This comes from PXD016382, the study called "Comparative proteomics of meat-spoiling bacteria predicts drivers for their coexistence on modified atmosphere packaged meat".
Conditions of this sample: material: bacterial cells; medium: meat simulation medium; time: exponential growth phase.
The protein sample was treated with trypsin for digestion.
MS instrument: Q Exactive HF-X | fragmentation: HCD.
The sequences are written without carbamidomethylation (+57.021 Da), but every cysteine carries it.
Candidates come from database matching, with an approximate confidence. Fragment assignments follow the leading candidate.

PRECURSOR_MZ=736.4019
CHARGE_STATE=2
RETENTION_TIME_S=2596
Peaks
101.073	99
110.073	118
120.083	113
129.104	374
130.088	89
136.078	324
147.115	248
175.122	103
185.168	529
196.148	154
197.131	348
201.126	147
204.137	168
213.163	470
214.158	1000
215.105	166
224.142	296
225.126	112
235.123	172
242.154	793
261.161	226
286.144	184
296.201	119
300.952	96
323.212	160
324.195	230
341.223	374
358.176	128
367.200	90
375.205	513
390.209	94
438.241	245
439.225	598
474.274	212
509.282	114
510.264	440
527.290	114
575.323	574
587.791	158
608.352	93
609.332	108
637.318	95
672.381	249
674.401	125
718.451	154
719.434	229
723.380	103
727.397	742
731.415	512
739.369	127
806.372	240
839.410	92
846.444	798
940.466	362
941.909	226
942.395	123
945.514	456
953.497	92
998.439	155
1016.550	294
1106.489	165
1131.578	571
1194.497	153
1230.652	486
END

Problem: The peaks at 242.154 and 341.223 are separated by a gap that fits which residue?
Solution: The distance between the peaks is 99.069, which fits the residue mass of valine (V), 99.068.

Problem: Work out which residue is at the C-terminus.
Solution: Lysine (K).

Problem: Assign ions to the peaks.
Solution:
m/z 147.115: y1
m/z 261.161: y2
m/z 375.205: y3
m/z 474.274: y4
m/z 575.323: y5
m/z 731.415: y7
m/z 846.444: y8
m/z 945.514: y9
m/z 1016.550: y10
m/z 1131.578: y11
m/z 1230.652: y12
m/z 242.154: b2
m/z 341.223: b3
m/z 527.290: b5
m/z 129.104: y1-H2O
m/z 130.088: y1-NH3
m/z 358.176: y3-NH3
m/z 224.142: b2-H2O
m/z 225.126: b2-NH3
m/z 323.212: b3-H2O
m/z 324.195: b3-NH3
m/z 438.241: b4-H2O
m/z 439.225: b4-NH3
m/z 509.282: b5-H2O
m/z 510.264: b5-NH3
m/z 608.352: b6-H2O
m/z 609.332: b6-NH3
m/z 723.380: b7-H2O
m/z 101.073: a1
m/z 214.158: a2
m/z 727.397: precursor-H2O²⁺
m/z 185.168: internal LV-CO
m/z 201.126: internal VT
m/z 213.163: internal LV
m/z 215.105: internal VD
m/z 286.144: internal VDA

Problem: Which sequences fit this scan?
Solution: QLVDAVDGVTVNNK (99%)

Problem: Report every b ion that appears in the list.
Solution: b2, b3 and b5.

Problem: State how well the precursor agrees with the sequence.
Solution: Since the calculated m/z is 736.3912, the error works out to +14.5 ppm.

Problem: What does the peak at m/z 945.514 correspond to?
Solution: The ion y9 gives the peak at m/z 945.514; it corresponds to the last 9 residues (VDGVTVNNK), charge 1+.

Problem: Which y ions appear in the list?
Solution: y1, y2, y3, y4, y5, y7, y8, y9, y10, y11 and y12.